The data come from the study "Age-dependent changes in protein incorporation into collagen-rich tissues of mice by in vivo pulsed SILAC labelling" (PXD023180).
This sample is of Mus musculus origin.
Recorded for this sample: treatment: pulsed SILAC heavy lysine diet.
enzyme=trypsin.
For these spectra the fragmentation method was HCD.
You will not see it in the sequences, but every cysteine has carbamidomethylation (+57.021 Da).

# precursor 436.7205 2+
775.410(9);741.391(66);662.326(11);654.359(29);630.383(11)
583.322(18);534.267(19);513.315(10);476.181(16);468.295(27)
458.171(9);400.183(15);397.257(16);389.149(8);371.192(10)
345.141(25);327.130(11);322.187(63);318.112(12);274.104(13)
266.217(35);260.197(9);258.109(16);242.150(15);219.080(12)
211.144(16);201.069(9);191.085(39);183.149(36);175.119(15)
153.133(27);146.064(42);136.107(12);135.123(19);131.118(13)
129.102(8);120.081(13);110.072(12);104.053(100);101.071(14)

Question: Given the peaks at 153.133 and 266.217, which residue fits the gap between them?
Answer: The difference is 113.084, which corresponds to leucine or isoleucine (L/I), residue mass 113.084.

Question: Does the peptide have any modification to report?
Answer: Yes. What should be reported: a heavy SILAC label on K8.

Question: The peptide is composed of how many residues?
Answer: The peptide has 8 residues.

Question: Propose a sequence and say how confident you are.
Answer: MSADAMLK(+6.02), 0.99

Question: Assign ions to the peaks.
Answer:
- imm M, 104.053
- y1-H2O, 135.123
- y1-NH3, 136.107
- y1, 153.133
- a2, 191.085
- b2-H2O, 201.069
- b2, 219.080
- internal-ADA, 258.109
- y2, 266.217
- internal-SAD, 274.104
- internal-DAM, 318.112
- internal-SADA, 345.141
- internal-ADAM, 389.149
- y3, 397.257
- b5-H2O, 458.171
- y4, 468.295
- b5, 476.181
- y5, 583.322
- y6, 654.359
- y7, 741.391

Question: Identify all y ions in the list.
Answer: y1, y2, y3, y4, y5, y6 and y7.

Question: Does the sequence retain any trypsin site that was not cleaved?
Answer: Missed sites: 0.